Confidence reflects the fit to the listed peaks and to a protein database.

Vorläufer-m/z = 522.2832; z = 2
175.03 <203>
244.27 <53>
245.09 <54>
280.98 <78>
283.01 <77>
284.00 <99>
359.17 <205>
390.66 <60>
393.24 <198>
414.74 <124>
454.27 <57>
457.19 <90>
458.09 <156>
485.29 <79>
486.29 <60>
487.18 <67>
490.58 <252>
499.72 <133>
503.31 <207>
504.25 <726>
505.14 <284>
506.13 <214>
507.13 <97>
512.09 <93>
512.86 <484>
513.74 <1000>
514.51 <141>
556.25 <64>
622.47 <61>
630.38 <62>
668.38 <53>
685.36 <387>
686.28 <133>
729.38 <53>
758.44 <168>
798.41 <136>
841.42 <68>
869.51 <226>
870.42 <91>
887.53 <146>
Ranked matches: {"REQAAELAR": "99%"}
Elemental formula: C42H74N16O15
Theoretical neutral mass: 1042.5520 Da
Precursor mass error: -0.1 ppm
Bond coverage: 8 of 8
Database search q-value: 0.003
Protein match: Enoyl-CoA hydratase (HNR31_000487, A0A7V9Z4D7)
Protein's organism: Thermaerobacillus caldiproteolyticus
Measured neutral mass: 1042.552 Da
Labelled peaks:
175.03	y1
359.17	y3
485.29	b4
513.74	precursor-18^2+
556.25	b5
630.38	y6
668.38	b6-17
685.36	b6
686.28	b6 isotope
758.44	y7
798.41	b7
841.42	a8
869.51	b8
887.53	y8

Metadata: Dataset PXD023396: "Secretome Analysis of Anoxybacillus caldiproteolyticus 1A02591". The sample derives from Thermaerobacillus caldiproteolyticus. Proteolytic enzyme: trypsin. Spectra were recorded on LTQ Orbitrap Elite using CID fragmentation. Fragment tolerance: 0.5 m/z.